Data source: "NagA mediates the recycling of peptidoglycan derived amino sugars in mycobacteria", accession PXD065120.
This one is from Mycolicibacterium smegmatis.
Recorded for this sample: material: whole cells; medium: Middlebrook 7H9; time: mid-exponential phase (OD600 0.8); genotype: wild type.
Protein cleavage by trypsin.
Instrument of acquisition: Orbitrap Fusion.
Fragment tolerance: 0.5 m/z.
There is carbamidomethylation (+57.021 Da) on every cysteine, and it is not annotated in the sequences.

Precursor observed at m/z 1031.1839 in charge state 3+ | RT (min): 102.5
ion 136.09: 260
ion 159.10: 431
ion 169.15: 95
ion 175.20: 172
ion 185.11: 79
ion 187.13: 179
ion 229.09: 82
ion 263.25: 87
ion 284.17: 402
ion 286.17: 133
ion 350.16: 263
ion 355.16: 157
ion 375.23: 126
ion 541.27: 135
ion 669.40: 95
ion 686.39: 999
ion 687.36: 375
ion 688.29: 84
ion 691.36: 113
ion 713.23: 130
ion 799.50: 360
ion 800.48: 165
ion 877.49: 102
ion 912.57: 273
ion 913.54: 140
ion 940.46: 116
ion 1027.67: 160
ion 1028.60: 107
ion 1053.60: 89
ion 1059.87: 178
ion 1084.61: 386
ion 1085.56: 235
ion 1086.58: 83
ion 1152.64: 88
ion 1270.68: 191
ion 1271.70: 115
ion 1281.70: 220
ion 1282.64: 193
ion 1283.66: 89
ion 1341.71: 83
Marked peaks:
mz,ion
175.20,y1 +R
375.23,y3 +AE
686.39,y6 +PTL
799.50,y7 +L
912.57,y8 +L
1027.67,y9 +D
1084.61,y10 +G
1270.68,y12 +GE
1341.71,y13 +A
187.13,b2 +SV
350.16,b3 +Y
940.46,b9
1053.60,b10 +I
1152.64,b11 +V
1281.70,b12 +E
286.17,y2-H2O
669.40,y6-NH3
169.15,b2-H2O
136.09,Y immonium
159.10,W immonium
687.36,y6 isotope
800.48,y7 isotope
913.54,y8 isotope
1028.60,y9 isotope
1085.56,y10 isotope
1271.70,y12 isotope
1282.64,b12 isotope
Call: SVYVAAPDHIVEWPADAGEGDLLPTLAER
ID confidence: 0.99
Mass error: +0.0 ppm | Share of listed intensity explained: 78% | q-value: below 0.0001